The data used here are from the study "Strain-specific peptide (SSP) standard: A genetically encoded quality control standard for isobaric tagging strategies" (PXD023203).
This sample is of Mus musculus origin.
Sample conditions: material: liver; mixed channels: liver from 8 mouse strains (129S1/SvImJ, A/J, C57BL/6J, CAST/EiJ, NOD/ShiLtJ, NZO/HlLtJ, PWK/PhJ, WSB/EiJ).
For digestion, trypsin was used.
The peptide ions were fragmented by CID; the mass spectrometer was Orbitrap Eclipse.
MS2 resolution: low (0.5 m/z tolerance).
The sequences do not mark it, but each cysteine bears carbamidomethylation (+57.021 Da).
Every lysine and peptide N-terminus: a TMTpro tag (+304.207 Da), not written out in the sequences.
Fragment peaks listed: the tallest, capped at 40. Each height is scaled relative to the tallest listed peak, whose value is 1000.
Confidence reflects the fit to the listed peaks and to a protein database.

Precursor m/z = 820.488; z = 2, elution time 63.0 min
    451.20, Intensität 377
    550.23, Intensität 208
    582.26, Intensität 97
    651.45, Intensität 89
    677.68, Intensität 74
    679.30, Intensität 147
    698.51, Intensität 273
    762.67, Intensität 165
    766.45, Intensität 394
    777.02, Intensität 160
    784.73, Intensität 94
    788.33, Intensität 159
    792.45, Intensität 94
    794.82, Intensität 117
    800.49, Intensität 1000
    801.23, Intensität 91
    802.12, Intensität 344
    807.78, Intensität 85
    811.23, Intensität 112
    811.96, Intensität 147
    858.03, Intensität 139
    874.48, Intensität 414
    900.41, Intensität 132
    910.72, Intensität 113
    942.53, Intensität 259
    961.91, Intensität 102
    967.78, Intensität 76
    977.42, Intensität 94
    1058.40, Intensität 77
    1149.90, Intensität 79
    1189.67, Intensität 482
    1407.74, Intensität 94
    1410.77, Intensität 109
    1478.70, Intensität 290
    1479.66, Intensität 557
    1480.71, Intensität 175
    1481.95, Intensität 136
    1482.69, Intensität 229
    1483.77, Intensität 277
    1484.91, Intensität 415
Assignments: 451.20 is y1; 550.23 is y2; 651.45 is a3; 679.30 is b3; 766.45 is b4; 811.23 is p-18^2+; 874.48 is y5; 977.42 is b6; 1189.67 is b8
Top candidate: PNYSPNIVK (confidence 99%)
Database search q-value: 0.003 | From protein: Beta-ureidopropionase (Upb1, Q8VC97) | Protein's organism: Mus musculus | Observed mass: 1638.961 Da | Stretches of unproven order: P1-Y3, P5-N6